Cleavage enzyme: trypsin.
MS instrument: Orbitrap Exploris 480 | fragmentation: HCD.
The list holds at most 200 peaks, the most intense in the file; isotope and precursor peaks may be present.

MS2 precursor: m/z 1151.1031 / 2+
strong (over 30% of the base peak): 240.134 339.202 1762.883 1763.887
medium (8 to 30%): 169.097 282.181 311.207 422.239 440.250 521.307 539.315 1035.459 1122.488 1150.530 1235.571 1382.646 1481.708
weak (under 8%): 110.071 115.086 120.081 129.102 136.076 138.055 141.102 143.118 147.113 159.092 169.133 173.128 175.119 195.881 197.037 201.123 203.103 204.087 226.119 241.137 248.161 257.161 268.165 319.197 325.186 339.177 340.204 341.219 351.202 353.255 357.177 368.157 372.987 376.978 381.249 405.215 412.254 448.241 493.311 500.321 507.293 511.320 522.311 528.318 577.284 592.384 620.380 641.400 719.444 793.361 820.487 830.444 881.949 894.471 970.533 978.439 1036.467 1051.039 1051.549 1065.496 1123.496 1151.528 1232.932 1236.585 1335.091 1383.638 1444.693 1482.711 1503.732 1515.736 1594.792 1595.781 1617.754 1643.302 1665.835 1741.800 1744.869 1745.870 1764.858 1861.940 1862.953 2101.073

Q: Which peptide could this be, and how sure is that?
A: TVPAAVPAIVFLSGGQSEEEATK
Probability correct: 0.99

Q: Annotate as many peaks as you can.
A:
147.113 → y1
248.161 → y2
319.197 → y3
448.241 → y4
577.284 → y5
793.361 → y7
978.439 → y9
1035.459 → y10
1122.488 → y11
1235.571 → y12
1382.646 → y13
1481.708 → y14
1594.792 → y15
1665.835 → y16
1762.883 → y17
881.949 → y17²⁺
1861.940 → y18
2101.073 → y21
1051.039 → y21²⁺
201.123 → b2
440.250 → b5
539.315 → b6
820.487 → b9
129.102 → y1-H2O
1744.869 → y17-H2O
351.202 → b4-H2O
422.239 → b5-H2O
521.307 → b6-H2O
173.128 → a2
412.254 → a5
511.320 → a6
141.102 → internal-PA-CO
169.097 → internal-PA
240.134 → internal-PAA
268.165 → internal-VPA
282.181 → internal-PAI
339.202 → internal-VPAA
381.249 → internal-VPAI
405.215 → internal-FLSG
507.293 → internal-PAAVPA
528.318 → internal-PAIVF
641.400 → internal-PAIVFL
120.081 → imm(F)
241.137 → internal-PAA+i
340.204 → internal-VPAA+i
522.311 → b6-H2O+i
1036.467 → y10+i
1051.549 → y21²⁺+i
1123.496 → y11+i
1236.585 → y12+i
1383.638 → y13+i
1482.711 → y14+i
1745.870 → y17-H2O+i
1763.887 → y17+i
1862.953 → y18+i

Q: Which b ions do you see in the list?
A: b2, b5, b6 and b9.

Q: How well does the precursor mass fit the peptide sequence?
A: The mass error is +0.7 ppm, as the calculated m/z is 1151.1023.